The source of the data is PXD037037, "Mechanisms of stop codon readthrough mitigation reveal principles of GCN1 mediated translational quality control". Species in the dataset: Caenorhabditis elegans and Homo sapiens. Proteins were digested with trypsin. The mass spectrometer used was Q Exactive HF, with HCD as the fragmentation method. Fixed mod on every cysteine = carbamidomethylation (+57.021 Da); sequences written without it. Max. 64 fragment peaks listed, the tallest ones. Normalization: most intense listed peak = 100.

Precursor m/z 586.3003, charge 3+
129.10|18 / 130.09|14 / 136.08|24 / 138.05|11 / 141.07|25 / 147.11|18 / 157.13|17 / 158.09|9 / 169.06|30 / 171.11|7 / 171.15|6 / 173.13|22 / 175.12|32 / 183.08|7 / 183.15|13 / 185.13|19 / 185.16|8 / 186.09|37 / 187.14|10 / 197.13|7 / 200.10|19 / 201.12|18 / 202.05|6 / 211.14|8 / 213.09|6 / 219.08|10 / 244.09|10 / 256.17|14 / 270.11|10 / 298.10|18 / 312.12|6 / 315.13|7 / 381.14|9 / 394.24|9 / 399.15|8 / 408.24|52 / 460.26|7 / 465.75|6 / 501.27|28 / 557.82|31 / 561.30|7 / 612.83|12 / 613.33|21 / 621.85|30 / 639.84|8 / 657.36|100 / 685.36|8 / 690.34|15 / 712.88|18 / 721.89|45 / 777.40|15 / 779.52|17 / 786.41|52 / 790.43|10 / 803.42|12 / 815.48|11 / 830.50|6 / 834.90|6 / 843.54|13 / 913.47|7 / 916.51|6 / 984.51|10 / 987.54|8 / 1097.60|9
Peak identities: 175.12 is y1+, 460.26 is y3+, 815.48 is y6+, 408.24 is y6++, 465.75 is y7++, 501.27 is y8++, 557.82 is y9++, 621.85 is y10++, 657.36 is y11++, 721.89 is y12++, 786.41 is y13++, 186.09 is b2+, 315.13 is b3+, 685.36 is y5-NH3+, 913.47 is y7-NH3+, 984.51 is y8-NH3+, 1097.60 is y9-NH3+, 612.83 is y10-H2O++, 613.33 is y10-NH3++, 712.88 is y12-H2O++, 777.40 is y13-H2O++, 169.06 is b2-NH3+, 298.10 is b3-NH3+, 158.09 is a2+, 157.13 is LA-CO internal, 185.13 is LA internal, 200.10 is AQ internal, 244.09 is NE internal
Match: ANEEAQLADLLERER (0.99)
Mods: none
Chemical formula: C72H121N23O28
Intensity explained: 62%
Bonds covered: 10 of 14
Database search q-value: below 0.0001
Source protein: Apical junction molecule ajm-1 (ajm-1, A0A1C3NSL9)
Location: 849-863
Organism: Caenorhabditis elegans
Observed mass: 1755.879 Da